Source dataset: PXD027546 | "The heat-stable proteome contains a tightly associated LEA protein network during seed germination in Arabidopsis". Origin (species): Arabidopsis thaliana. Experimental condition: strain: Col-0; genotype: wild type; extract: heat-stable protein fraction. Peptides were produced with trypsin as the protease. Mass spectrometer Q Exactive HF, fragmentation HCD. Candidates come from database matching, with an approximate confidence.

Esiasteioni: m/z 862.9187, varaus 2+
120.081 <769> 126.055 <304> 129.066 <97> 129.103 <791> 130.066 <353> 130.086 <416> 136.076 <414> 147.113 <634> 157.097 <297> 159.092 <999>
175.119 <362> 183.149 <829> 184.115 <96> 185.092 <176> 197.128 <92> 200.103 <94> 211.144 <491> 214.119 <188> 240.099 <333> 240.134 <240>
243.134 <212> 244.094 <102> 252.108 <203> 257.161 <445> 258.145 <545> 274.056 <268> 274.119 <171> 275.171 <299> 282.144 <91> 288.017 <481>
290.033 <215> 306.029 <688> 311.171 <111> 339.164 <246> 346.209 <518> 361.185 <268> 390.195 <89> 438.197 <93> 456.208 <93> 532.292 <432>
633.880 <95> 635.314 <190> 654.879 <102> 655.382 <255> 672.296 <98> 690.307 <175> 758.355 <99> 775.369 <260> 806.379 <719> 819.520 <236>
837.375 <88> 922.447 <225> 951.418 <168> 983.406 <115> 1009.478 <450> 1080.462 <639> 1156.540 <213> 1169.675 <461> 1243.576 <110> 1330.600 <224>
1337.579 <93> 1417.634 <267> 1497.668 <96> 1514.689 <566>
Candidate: IPPSSSFSFNEWAQK
Probability: 0.99
Mods: none
Error: +1.3 ppm
Bond coverage: 13 of 14
Observed mass: 1723.823 Da
Order not shown by the fragments: N10-E11
Fragment annotation:
- Imm-W, 159.092
- a(2), 183.149
- y(1)-H2O, 129.103
- Imm-F, 120.081
- y(14)(2+), 806.379
- y(1), 147.113
- y(13), 1514.689
- y(2)-NH3, 258.145
- y(3), 346.209
- b(2), 211.144
- y(8), 1009.478
- y(2)-H2O, 257.161
- y(4), 532.292
- y(1)-NH3, 130.086
- y(2), 275.171
- int. PS-CO, 157.097
- y(12), 1417.634
- y(6), 775.369
- y(7), 922.447
- y(11), 1330.600
- y(9), 1156.540
- int. PS, 185.092
- y(10), 1243.576
- int. NE, 244.094
- y(6)-NH3, 758.355
- y(13)-NH3, 1497.668
- int. AQ, 200.103
- int. PPSSS, 456.208
- int. PPS, 282.144